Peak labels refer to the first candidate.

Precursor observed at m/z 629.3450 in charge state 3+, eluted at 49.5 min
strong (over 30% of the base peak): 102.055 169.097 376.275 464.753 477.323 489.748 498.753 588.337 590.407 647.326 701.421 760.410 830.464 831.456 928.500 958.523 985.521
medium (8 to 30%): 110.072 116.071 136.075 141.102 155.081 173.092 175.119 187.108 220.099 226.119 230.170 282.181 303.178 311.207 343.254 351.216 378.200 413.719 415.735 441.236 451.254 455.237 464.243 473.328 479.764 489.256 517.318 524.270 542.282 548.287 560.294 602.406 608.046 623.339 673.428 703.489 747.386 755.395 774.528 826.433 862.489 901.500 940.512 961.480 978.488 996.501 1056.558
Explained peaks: 175.12: y1 | 303.18: y2 | 489.26: y3 | 560.29: y4 | 647.33: y5 | 760.41: y6 | 928.50: y8 | 464.75: y8(2+) | 985.52: y9 | 1056.56: y10 | 343.25: b1 | 588.34: b4 | 701.42: b5 | 830.46: b6 | 901.50: b7 | 958.52: b8 | 542.28: y4-H2O | 940.51: b8-H2O | 673.43: a5 | 623.34: precursor-H2O(3+) | 141.10: int(PA-CO) | 155.08: int(GP) | 169.10: int(PA) | 226.12: int(AGP) | 282.18: int(PAL) | 102.06: immonium E | 230.17: intact tag
Rank 1: [+229.1629]-LMGGLEAGPALSAWQR - almost certain, 99%
Mods: a TMT 6/10/11-plex tag on the N-terminus
Elemental formula: C81[13C]4H137N22[15N]O23S
Calculated monoisotopic mass: 1885.0083 Da
Mass error: +2.6 ppm
Backbone bonds with an ion: 12 of 15
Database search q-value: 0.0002
Order not fixed by the main ion series: M2-G4, P9-A10

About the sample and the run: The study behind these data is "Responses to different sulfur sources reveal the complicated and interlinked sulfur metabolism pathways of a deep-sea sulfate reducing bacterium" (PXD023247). The sample was prepared from Oceanidesulfovibrio marinus. Sample details: run type: fraction series; strain: CS1; material: cells. Protease used: trypsin. Measured on Q Exactive Plus (HCD).